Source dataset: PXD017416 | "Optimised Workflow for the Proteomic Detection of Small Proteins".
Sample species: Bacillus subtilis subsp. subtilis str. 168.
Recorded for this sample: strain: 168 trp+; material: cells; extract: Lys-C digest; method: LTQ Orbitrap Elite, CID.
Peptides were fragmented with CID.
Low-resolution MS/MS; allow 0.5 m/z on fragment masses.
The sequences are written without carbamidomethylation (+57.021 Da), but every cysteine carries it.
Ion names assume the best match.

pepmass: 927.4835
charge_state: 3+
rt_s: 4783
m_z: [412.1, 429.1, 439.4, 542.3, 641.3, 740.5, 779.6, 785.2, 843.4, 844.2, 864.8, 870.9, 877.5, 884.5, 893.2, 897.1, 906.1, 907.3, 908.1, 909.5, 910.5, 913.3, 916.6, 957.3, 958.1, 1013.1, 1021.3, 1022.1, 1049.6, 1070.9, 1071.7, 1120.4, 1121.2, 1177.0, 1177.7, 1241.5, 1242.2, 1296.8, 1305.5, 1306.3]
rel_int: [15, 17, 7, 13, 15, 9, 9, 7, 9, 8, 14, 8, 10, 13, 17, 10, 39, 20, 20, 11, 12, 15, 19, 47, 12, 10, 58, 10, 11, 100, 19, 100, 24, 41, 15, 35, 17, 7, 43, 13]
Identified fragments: b3-NH3+ 412.1, b3+ 429.1, y7++ 439.4, b4+ 542.3, b5+ 641.3, b6+ 740.5, y14++ 843.4, y23+++ 870.9, y7+ 877.5, y15++ 893.2, b16-H2O++ 908.1, y17++ 957.3, y18++ 1021.3, y9+ 1049.6, y19++ 1070.9, y20++ 1120.4, y21++ 1177.0, y22++ 1241.5, y23++ 1305.5
Matches:
1. [Carbamyl]-QQEIVVQGAVETRSYTAPYNSRLK, probability 0.90
Precursor mass error: +1.2 ppm
Matched intensity: 65%
Source protein: DNA-directed RNA polymerase subunit beta' (rpoC, P37871)
Residues: 988-1011
Organism: Bacillus subtilis
Neutral mass: 2779.429 Da